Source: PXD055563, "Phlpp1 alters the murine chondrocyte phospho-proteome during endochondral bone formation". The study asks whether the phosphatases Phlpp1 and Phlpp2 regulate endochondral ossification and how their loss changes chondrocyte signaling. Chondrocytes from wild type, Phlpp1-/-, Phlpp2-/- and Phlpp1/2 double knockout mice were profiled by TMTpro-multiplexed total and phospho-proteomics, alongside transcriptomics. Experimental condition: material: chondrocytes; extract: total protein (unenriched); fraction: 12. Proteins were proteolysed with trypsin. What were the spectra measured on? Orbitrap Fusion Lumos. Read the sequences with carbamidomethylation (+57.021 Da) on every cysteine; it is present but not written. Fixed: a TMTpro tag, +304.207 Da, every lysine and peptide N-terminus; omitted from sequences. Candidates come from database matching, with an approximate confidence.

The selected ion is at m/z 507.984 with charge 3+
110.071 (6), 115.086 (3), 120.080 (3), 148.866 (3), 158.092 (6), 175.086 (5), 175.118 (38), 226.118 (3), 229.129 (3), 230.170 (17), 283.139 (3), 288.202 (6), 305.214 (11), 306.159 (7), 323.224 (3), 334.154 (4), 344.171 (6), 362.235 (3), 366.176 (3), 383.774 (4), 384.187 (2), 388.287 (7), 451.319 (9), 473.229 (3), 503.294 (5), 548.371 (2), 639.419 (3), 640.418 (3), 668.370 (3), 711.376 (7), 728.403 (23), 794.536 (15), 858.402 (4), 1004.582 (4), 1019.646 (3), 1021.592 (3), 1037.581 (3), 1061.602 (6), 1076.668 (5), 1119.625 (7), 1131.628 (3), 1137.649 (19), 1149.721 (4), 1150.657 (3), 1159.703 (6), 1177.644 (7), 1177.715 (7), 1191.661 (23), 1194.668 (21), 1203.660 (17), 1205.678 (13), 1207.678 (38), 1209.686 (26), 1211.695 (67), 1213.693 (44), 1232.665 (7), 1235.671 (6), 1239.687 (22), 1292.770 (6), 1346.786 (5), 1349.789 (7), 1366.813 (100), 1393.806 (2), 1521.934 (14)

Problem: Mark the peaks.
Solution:
m/z 175.118: y1
m/z 503.294: y5
m/z 728.403: y7
m/z 362.235: b1
m/z 794.536: b2
m/z 1019.646: b4
m/z 1076.668: b5
m/z 1177.715: b6
m/z 158.092: y1-NH3
m/z 229.129: y2-NH3
m/z 711.376: y7-NH3
m/z 1159.703: b6-H2O
m/z 1149.721: a6
m/z 1521.934: precursor
m/z 305.214: tag ion

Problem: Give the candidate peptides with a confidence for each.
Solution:
  GKPQGTVAR (99%)

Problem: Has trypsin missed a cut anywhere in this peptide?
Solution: No missed sites.

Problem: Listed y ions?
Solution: y1, y5 and y7.

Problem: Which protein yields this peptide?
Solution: Large ribosomal subunit protein uL16-like (Rpl10l, P86048), residues 120 to 128 (not unique: other genes encoding it, 2).